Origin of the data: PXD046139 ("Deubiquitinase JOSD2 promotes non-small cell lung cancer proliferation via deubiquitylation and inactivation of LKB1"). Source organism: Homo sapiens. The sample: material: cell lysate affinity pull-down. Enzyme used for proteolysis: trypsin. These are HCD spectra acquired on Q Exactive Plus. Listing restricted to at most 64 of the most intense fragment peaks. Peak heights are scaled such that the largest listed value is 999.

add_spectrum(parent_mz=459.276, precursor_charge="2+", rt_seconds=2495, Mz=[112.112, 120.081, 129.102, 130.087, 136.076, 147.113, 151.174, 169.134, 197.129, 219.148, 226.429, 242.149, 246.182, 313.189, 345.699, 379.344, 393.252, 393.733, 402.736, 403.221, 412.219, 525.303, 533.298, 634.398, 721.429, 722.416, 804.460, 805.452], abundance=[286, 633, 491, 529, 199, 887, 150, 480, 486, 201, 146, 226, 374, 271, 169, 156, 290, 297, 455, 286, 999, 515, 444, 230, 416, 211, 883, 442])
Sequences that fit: unassigned
Observed mass: 916.537 Da